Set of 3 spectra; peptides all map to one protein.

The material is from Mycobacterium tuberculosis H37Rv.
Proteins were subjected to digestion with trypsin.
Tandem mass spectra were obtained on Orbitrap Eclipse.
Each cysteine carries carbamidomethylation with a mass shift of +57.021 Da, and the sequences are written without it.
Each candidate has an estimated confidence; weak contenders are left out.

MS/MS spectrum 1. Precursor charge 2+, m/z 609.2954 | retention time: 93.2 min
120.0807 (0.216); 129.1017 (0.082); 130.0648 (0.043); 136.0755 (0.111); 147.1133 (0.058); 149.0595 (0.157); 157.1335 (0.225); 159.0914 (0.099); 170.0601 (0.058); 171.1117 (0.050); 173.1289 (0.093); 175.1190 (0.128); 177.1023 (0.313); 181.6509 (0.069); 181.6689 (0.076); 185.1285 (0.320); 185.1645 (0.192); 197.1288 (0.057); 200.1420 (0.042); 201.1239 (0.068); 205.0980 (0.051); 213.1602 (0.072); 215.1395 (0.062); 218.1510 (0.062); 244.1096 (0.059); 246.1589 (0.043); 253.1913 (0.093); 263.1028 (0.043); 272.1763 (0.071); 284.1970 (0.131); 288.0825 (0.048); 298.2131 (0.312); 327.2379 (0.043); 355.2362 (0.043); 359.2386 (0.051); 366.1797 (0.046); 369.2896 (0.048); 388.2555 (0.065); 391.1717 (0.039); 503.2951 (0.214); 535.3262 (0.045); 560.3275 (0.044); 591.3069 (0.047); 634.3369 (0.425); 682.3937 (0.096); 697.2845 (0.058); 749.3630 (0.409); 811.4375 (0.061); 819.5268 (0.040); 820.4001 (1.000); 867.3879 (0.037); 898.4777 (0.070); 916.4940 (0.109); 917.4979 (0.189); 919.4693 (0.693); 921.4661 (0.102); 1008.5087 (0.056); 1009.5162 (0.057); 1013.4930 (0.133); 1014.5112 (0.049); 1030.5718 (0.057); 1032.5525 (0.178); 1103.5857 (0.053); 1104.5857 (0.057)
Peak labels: 147.1133: y1 +K, 218.1510: y2 +A, 388.2555: y4 +AV, 535.3262: y5 +F, 682.3937: y6 +F, 811.4375: y7 +E, 898.4777: y8 +S, 1013.4930: y9 +D, 205.0980: b2 +GF, 129.1017: y1-H2O, 200.1420: y2-H2O, 201.1239: y2-NH3, 177.1023: a2, 120.0807: Imm-F
Peptide call: GFDSEFFAVAK
Probability: 99%
Runners-up: none found

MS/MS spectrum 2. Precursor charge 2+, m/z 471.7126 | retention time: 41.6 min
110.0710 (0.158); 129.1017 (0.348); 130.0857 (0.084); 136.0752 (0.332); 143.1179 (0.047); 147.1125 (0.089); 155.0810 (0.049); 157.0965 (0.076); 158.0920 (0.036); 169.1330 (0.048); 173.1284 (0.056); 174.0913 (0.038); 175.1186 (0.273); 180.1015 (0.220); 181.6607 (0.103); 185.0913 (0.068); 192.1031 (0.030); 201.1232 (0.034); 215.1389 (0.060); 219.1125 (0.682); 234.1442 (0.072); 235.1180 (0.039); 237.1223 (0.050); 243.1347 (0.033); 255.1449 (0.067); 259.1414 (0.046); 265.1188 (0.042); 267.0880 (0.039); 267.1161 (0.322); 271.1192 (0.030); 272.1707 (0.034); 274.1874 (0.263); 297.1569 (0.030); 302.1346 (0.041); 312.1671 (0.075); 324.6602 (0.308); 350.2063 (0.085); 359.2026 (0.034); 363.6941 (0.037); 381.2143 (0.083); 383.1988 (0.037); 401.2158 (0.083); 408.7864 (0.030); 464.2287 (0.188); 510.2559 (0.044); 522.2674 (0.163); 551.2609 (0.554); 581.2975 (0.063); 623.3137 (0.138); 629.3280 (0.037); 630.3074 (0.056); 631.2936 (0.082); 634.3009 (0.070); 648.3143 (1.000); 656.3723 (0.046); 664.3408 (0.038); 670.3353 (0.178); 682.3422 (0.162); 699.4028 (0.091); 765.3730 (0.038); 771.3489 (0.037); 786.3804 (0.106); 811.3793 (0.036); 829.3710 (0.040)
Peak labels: 175.1186: y1 +R, 464.2287: y4 +GMT, 551.2609: y5 +S, 648.3143: y6 +P, 324.6602: y6^2+, 158.0920: y1-NH3, 259.1414: y2-NH3, 630.3074: y6-H2O, 267.1161: a2, 157.0965: PS-CO internal, 185.0913: PS internal, 136.0752: Imm-Y
Peptide call: YMPSGMTR
Probability: 98%
Runners-up: none found

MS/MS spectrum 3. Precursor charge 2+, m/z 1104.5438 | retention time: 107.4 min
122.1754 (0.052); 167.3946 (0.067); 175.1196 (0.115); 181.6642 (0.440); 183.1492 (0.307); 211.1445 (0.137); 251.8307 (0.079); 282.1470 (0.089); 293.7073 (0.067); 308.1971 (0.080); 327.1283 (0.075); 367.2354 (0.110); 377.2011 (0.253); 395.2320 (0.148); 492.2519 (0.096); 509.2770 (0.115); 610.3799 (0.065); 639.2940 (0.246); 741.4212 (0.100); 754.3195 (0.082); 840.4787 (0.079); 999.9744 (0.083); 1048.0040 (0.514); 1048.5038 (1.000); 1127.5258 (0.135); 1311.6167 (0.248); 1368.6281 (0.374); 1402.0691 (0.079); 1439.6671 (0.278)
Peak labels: 175.1196: y1 +R, 377.2011: y3 +AM, 639.2940: y5 +FD, 754.3195: y6 +D, 1127.5258: y9 +PYI, 1311.6167: y11 +PS, 1368.6281: y12 +G, 1439.6671: y13 +A, 1048.0040: y19^2+, 211.1445: b2 +LP, 308.1971: b3 +P, 395.2320: b4 +S, 183.1492: a2, 367.2354: a4, 282.1470: PPS internal, 509.2770: PPSIN internal, 1048.5038: y19^2+ iso1
Peptide call: LPPSINFAGPSPYIDFDAMR
Probability: 99%
Runners-up: none found

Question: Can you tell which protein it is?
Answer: Polyketide synthase Pks13 (pks13, I6X8D2).